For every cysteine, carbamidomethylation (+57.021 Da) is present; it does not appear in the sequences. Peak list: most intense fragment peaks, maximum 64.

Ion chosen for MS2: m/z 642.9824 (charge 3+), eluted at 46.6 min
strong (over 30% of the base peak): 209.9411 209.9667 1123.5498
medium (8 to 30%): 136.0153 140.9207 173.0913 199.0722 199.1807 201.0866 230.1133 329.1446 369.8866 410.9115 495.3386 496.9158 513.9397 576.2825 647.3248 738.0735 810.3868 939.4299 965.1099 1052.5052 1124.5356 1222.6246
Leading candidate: AEQFTQVALEYATHYR
Confidence in the match: 99%
Chemical formula: C87H127N23O27 | Calculated mass: 1925.9272 Da | Mass error: -0.9 ppm | Explained intensity: 35% | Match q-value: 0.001 | Protein match: Lysosomal alpha-mannosidase (manA, P34098) | Position in protein: 266-281 | Neutral mass: 1925.925 Da | Residues the ladder does not order: A1-E2, F4-Q6, T13-R16
Assignments: 1123.5498 -> y9 | 173.0913 -> a2 | 1052.5052 -> y8 | 939.4299 -> y7 | 810.3868 -> y6 | 647.3248 -> y5 | 1222.6246 -> y10 | 201.0866 -> b2 | 576.2825 -> y4 | 329.1446 -> b3

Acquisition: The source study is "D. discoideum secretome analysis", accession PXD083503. Source species: Dictyostelium discoideum. Cells starved 6 h at 50 million cells/mL in phosphate buffer-sorbitol with CaCl2; supernatant cleared by successive centrifugations and 0.22 µm filtration; proteins identified by ESI-LC-MS/MS on a Q Exactive. The sample: material: culture supernatant (secretome); treatment: starvation; time: 6 h; medium: phosphate buffer-sorbitol with 100 µM CaCl2. Proteins were digested with trypsin. The peptides were measured on Q Exactive.